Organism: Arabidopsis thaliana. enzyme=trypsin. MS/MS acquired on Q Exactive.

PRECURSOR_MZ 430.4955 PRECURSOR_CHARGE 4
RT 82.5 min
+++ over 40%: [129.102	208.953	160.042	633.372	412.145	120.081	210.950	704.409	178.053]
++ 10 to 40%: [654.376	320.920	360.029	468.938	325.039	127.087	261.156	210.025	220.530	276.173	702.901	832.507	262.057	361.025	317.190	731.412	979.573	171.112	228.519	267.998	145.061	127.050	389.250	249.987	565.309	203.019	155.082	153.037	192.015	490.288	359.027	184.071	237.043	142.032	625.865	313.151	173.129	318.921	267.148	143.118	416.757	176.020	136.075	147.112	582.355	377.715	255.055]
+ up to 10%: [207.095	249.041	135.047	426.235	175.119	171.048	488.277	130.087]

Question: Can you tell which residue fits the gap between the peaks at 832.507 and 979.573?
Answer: It works out to 147.066, which fits phenylalanine (F) (residue mass 147.068).

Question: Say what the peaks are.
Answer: 147.112 [y1+], 261.156 [y3+], 389.250 [y4+], 633.372 [y6+], 317.190 [y6++], 704.409 [y7+], 832.507 [y8+], 416.757 [y8++], 979.573 [y9+], 490.288 [y9++], 582.355 [y11++], 625.865 [y12++], 654.376 [y13++], 702.901 [y14++], 468.938 [y14+++], 731.412 [y15++], 171.112 [b2+], 129.102 [y1-H2O+], 130.087 [y1-NH3+], 143.118 [a2+], 426.235 [prec-NH3++++], 313.151 [int PGSA], 120.081 [F immonium]

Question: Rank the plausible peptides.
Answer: IGSGPGSAIFKAPFKGGK
Reliability: 0.99

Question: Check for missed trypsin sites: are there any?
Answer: The enzyme failed to cut after K11 and K15, giving a count of 2.